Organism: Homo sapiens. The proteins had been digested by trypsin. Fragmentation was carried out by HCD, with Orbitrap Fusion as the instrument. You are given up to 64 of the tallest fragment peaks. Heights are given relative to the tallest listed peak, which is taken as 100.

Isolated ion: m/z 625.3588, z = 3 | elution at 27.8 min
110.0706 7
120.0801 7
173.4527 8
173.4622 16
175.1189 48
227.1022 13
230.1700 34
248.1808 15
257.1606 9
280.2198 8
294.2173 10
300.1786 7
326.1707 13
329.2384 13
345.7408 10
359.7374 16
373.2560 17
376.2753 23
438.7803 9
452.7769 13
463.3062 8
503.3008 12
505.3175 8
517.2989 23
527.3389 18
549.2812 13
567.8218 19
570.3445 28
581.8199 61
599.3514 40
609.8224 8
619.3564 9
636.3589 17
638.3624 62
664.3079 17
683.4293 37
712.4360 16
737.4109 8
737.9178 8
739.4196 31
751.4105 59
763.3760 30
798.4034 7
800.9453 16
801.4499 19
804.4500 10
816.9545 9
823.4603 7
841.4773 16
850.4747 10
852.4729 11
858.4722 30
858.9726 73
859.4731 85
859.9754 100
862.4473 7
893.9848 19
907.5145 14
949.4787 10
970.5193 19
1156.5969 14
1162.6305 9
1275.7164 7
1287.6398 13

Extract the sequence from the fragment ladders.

The precursor at m/z 625.3588 with charge 3+ has a neutral mass of 1873.055 Da.

The y ladder begins at 19.018 (water plus a proton) and is read from the C-terminus:
y1 175.1189: +156.1011 = R
y3 373.2560: +198.1371 = perhaps V + V
y5 599.3514: +226.0954 = perhaps E + P (order unknown)
y6 712.4360: +113.0846 = L/I
y7 841.4773: +129.0413 = E
y8 970.5193: +129.0420 = E
y9 1156.5969: +186.0776 = W
y10 1287.6398: +131.0429 = M
From: last y ion; to: whole peptide (MH+); difference: 586.42 = K(+229.16) with the terminal +229.16

The b series goes from the N-terminus, and its starting value is a proton (1.007):
b(n) 1162.6305: +1161.6232 = a gap of unknown composition
b(n) 1275.7164: +113.0859 = L/I

Result: [TMT6plex]-K[TMT6plex]MWEEL<gap 226.0954><gap 198.1371>R, incomplete where a mass is shown. Mass does not tell L from I, so L stands for either.

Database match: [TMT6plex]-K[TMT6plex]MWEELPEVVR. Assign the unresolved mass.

226.0954: PE, 226.095 by calculation
198.1371: VV, 198.137 by calculation
Calculated mass 1873.054 Da; observed 1873.055 Da.

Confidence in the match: 99%
Peaks accounted for: 638.3624 (b6++); 581.8199 (b5++); 751.4105 (b8++); 175.1189 (y1); 599.3514 (y5); 230.1700 (whole tag); 517.2989 (b4++); 970.5193 (y8); 801.4499 (b9++ isotope); 373.2560 (y3); 841.4773 (y7); 800.9453 (b9++); 712.4360 (y6); 359.7374 (b2++); 1156.5969 (y9); 326.1707 (internal PEV); 1287.6398 (y10); 452.7769 (b3++); 850.4747 (b10++); 294.2173 (b1++); 257.1606 (y2-NH3); 1162.6305 (b5); 619.3564 (precursor-H2O+++); 823.4603 (y7-H2O); 1275.7164 (b6); 300.1786 (y5++)